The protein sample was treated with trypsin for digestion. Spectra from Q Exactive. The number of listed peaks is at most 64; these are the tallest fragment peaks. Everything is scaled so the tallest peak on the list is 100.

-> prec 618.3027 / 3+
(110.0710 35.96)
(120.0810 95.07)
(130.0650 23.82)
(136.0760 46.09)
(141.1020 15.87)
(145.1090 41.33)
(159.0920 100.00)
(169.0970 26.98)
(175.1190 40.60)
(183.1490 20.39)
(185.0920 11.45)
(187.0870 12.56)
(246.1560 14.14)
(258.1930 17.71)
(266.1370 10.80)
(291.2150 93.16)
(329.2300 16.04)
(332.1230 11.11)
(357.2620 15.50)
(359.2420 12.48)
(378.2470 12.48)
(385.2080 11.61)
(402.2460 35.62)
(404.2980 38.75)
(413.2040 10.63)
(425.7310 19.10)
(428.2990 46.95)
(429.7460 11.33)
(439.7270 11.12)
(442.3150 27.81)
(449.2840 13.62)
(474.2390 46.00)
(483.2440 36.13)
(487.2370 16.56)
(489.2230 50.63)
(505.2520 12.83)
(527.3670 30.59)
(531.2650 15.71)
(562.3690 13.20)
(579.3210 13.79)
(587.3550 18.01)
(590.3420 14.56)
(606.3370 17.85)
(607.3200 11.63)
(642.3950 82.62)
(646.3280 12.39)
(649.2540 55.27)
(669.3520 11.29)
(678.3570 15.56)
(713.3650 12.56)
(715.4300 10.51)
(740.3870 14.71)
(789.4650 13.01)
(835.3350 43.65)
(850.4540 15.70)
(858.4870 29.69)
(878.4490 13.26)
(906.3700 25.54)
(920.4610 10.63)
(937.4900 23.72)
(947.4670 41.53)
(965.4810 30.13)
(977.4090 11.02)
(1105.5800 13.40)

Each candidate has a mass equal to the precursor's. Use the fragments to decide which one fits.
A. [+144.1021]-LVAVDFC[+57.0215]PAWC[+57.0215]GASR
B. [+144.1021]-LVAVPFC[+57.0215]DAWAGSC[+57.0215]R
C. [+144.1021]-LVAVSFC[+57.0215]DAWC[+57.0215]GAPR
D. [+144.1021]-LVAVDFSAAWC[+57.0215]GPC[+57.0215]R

[+144.1021]-LVAVDFSAAWC[+57.0215]GPC[+57.0215]R, option D. b and y ions matched: 7 for A, 5 for B, 5 for C and 12 for D.

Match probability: 0.99
Identified fragments:
175.1190	y(1)
489.2230	y(4)
649.2540	y(5)
835.3350	y(6)
906.3700	y(7)
977.4090	y(8)
258.1930	b(1)
357.2620	b(2)
428.2990	b(3)
527.3670	b(4)
642.3950	b(5)
789.4650	b(6)
858.4870	b(7)-H2O
385.2080	int(VAVD)
120.0810	imm(F)
159.0920	imm(W)
145.1090	cleaved tag